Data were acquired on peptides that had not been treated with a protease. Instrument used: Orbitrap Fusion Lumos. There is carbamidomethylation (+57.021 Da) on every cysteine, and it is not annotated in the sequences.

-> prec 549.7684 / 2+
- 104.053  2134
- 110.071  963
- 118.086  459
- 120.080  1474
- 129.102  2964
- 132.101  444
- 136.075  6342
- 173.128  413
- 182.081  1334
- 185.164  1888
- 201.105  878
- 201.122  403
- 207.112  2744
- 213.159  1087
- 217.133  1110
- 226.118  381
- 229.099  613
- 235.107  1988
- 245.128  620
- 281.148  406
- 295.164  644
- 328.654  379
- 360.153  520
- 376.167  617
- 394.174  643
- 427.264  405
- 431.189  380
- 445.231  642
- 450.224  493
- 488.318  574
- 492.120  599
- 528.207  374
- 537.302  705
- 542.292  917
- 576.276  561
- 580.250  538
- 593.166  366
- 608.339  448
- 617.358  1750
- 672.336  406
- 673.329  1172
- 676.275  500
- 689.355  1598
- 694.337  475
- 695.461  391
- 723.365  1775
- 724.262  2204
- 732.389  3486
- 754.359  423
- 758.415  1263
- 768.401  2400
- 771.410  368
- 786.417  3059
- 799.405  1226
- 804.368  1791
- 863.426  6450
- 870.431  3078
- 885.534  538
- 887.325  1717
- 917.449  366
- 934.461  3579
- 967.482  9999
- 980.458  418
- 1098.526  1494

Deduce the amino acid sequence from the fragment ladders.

Precursor m/z 549.7684, charge 2+, neutral mass 1097.522 Da.

y series | from C-terminus | start H2O + H+ (19.018):
y1 182.081: +163.063 = Y
y2 295.164: +113.083 = L/I
y4 537.302: +242.138 = a gap that could be E + L/I, or K + N
y5 608.339: +71.037 = A
y6 723.365: +115.026 = D
y7 870.431: +147.066 = F
y8 967.482: +97.051 = P
Delta (MH+ - last y): 131.05 = M

The b ions, taken from the N-terminus, build up from a proton (1.007):
b2 229.099: +228.092 = a gap that could be D + L/I, or E + V, or M + P, or N + N
b3 376.167: +147.068 = F
b? 676.275: +300.108 = a gap that could be H + Y, or N + W
b? 804.368: +128.093 = K
b? 917.449: +113.081 = L/I
Going from the last b ion to the whole peptide (MH+ minus water): 163.07 = Y

From b 676.275, y 537.302 and the neutral mass: 114.04 = N

The matched sequence, MPFDANKLY, has a theoretical mass of 1097.522 Da. The mass differences alone cannot distinguish L from I.

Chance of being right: 0.99
Peak labels: 967.482 [y8] | 136.075 [Imm-Y] | 870.431 [y7] | 104.053 [Imm-M] | 804.368 [b7] | 723.365 [y6] | 1098.526 [precursor] | 120.080 [Imm-F] | 182.081 [y1] | 673.329 [int. PFDANK] | 201.105 [a2] | 537.302 [y4] | 295.164 [y2] | 394.174 [b7-NH3++] | 376.167 [b3] | 229.099 [b2] | 360.153 [int. PFD] | 676.275 [b6] | 450.224 [b8-H2O++] | 608.339 [y5] | 427.264 [int. ANKL] | 431.189 [int. PFDA] | 917.449 [b8]